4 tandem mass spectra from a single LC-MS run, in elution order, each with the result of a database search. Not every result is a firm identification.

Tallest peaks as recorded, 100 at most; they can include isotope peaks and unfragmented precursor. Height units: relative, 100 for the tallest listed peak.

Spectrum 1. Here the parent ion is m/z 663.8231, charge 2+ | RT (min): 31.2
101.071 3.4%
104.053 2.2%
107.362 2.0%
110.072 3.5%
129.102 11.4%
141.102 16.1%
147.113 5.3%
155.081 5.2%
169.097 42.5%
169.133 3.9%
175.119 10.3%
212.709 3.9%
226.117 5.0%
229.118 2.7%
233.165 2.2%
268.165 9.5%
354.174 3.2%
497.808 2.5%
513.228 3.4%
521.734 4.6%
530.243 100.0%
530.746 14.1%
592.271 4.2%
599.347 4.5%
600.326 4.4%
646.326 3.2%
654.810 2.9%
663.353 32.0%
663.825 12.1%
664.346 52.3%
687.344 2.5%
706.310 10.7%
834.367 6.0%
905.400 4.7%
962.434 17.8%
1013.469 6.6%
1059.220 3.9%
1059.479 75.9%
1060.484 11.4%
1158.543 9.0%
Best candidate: APVPGAQNSSQS(+27.99)R - long shot, 30%; APVPGAQNS(+27.99)SQSR - long shot, 30%; APVPGAQNSS(+27.99)QSR - long shot, 30%
Protein match: Stomatin-like protein 2, mitochondrial (Stoml2, Q99JB2)
Identified fragments, taking the likeliest candidate:
mz,ion
175.12,y1
592.27,y5
706.31,y6
834.37,y7
905.40,y8
962.43,y9
1059.48,y10
530.24,y10++
1158.54,y11
169.10,b2
268.17,b3
521.73,y10-NH3++
141.10,a2
654.81,precursor-H2O++
663.83,precursor++
155.08,internal PG
226.12,internal PGA
354.17,internal PGAQ
101.07,Imm-Q
530.75,y10++ isotope
1060.48,y10 isotope

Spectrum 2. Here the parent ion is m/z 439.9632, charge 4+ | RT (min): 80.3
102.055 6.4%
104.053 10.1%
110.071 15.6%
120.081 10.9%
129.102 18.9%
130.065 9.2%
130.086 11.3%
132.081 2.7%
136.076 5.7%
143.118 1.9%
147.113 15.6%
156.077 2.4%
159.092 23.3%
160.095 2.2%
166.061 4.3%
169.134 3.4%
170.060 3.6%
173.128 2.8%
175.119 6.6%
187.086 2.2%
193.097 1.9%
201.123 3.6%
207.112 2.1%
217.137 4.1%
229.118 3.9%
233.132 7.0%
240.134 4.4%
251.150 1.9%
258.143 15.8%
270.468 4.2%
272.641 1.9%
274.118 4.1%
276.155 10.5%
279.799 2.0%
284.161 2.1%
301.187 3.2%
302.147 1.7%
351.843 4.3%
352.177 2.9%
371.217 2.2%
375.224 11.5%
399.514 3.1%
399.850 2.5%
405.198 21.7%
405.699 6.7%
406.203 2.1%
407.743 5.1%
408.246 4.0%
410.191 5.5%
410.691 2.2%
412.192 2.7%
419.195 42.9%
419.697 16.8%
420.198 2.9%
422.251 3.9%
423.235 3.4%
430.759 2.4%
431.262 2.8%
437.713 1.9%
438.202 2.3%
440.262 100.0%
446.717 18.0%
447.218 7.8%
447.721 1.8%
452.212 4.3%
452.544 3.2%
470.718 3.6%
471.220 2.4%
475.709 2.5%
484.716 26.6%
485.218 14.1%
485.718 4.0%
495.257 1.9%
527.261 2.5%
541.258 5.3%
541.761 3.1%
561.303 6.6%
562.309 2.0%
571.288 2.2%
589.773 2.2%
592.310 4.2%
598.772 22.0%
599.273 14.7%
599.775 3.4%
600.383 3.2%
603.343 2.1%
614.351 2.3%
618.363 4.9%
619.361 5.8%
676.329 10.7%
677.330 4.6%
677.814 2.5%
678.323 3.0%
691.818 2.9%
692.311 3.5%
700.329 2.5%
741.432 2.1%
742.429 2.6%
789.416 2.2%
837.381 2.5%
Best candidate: (+27.99)-RKEEEHMIDWVEK - toss-up, 45%; RK(+27.99)EEEHMIDWVEK - long shot, 20%; anything else - long shot, 35%
Identified fragments, taking the likeliest candidate:
mz,ion
147.11,y1
276.16,y2
375.22,y3
561.30,y4
676.33,y5
789.42,y6
571.29,b4
700.33,b5
837.38,b6
419.20,b6++
279.80,b6+++
484.72,b7++
541.26,b8++
598.77,b9++
399.51,b9+++
691.82,b10++
129.10,y1-H2O
130.09,y1-NH3
258.14,y2-H2O
272.64,y4-NH3++
410.19,b6-H2O++
475.71,b7-H2O++
201.12,internal ID-CO
229.12,internal ID
102.06,Imm-E
104.05,Imm-M
110.07,Imm-H
159.09,Imm-W
160.10,Imm-W isotope
399.85,b9+++ isotope
410.69,b6-H2O++ isotope
419.70,b6++ isotope
420.20,b6++ 2nd isotope
485.22,b7++ isotope
485.72,b7++ 2nd isotope
541.76,b8++ isotope
562.31,y4 isotope
599.27,b9++ isotope
599.78,b9++ 2nd isotope
677.33,y5 isotope

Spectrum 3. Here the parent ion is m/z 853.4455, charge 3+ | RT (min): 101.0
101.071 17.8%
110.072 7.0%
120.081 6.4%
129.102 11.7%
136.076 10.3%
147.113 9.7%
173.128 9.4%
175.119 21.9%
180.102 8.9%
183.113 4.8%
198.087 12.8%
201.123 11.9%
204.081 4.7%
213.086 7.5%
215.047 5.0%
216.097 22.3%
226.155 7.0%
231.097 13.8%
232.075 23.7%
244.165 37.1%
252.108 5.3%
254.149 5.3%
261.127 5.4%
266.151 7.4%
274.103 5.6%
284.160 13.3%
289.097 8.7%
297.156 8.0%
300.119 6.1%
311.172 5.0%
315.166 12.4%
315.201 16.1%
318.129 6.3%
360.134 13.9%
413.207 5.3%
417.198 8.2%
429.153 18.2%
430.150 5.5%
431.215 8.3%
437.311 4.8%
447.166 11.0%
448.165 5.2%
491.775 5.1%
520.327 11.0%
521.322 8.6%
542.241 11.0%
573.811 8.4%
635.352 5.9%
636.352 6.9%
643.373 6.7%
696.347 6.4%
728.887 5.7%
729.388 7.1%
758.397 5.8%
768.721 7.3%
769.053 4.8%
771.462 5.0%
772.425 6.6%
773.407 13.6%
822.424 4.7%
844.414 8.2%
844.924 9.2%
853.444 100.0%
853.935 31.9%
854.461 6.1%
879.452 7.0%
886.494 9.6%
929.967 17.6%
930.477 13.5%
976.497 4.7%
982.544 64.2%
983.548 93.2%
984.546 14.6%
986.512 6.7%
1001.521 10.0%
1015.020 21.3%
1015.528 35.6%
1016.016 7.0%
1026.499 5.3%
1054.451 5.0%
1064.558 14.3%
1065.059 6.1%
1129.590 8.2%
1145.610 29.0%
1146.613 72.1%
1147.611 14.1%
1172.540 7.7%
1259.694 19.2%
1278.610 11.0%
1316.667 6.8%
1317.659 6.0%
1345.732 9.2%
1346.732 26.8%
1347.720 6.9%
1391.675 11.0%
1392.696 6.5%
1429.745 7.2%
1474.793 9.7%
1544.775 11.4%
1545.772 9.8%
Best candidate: ISTEVGITNVDLS(+27.99)TVDKDQSIAPK - toss-up, 55%; ISTEVGITNVDLST(+27.99)VDKDQSIAPK - long shot, 35%
Protein match: Dolichyl-diphosphooligosaccharide--protein glycosyltransferase subunit 2 (Rpn2, Q9DBG6)
Identified fragments, taking the likeliest candidate:
mz,ion
147.11,y1
244.17,y2
315.20,y3
643.37,y6
758.40,y7
886.49,y8
1001.52,y9
1316.67,y12
1429.75,y13
1544.78,y14
822.42,y15++
879.45,y16++
929.97,y17++
986.51,y18++
1015.02,y19++
1064.56,y20++
201.12,b2
431.22,b4
129.10,y1-H2O
226.16,y2-H2O
183.11,b2-H2O
284.16,b3-H2O
413.21,b4-H2O
173.13,a2
853.44,precursor+++
297.16,internal TNV-H2O
300.12,internal STE-H2O
315.17,internal TNV
318.13,internal STE
417.20,internal STEV
101.07,Imm-Q
930.48,y17++ isotope
1015.53,y19++ isotope
1065.06,y20++ isotope
1317.66,y12 isotope
1545.77,y14 isotope

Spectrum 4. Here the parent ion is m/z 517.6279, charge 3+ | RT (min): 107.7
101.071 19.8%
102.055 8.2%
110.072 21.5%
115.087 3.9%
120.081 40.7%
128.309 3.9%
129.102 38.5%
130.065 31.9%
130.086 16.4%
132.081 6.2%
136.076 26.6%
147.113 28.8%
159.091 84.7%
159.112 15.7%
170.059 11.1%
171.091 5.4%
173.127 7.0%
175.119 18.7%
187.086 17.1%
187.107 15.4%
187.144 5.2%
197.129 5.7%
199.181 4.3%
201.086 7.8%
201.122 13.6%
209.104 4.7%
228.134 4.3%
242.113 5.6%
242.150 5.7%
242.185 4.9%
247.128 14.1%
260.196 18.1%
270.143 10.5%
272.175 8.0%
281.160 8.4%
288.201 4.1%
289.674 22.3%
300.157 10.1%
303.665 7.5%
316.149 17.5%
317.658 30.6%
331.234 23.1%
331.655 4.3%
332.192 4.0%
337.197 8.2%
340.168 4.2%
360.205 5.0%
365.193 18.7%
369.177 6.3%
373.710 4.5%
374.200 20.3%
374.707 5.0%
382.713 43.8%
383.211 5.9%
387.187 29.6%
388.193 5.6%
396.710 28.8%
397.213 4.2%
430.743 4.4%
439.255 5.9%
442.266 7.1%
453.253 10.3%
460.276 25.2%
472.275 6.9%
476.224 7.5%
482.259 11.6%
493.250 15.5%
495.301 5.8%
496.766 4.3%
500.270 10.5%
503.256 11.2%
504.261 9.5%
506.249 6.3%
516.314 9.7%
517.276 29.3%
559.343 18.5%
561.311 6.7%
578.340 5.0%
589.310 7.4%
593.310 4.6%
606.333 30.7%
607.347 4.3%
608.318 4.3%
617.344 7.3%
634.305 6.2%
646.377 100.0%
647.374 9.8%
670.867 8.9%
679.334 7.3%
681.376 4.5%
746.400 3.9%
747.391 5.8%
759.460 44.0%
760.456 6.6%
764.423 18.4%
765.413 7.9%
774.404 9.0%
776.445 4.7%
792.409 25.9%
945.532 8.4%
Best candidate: (+27.99)-KAHQLWLSVEALK - toss-up, 55%; K(+27.99)AHQLWLSVEALK - long shot, 30%; anything else - long shot, 15%
Protein match: MICOS complex subunit Mic60 (Immt, Q8CAQ8)
Identified fragments, taking the likeliest candidate:
mz,ion
147.11,y1
260.20,y2
331.23,y3
460.28,y4
559.34,y5
646.38,y6
759.46,y7
945.53,y8
228.13,b2
365.19,b3
493.25,b4
247.13,b4++
606.33,b5
792.41,b6
396.71,b6++
453.25,b7++
496.77,b8++
130.09,y1-NH3
242.19,y2-H2O
442.27,y4-H2O
476.22,b4-NH3
589.31,b5-NH3
774.40,b6-H2O
129.10,a1
337.20,a3
578.34,a5
764.42,a6
159.11,internal SV-CO
173.13,internal LS-CO
187.11,internal SV
201.09,internal EA
201.12,internal LS
209.10,internal AH
242.15,internal QL
300.16,internal VEA
316.15,internal SVE
387.19,internal SVEA
101.07,Imm-Q
102.06,Imm-E
110.07,Imm-H
159.09,Imm-W
388.19,internal SVEA isotope
397.21,b6++ isotope
647.37,y6 isotope
760.46,y7 isotope

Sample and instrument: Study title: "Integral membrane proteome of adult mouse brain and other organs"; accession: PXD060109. organism=Mus musculus. Experimental condition: genotype: wild type; material: spleen; extract: integral membrane fraction (carbonate-extracted); time: adult. Digestion protease: trypsin.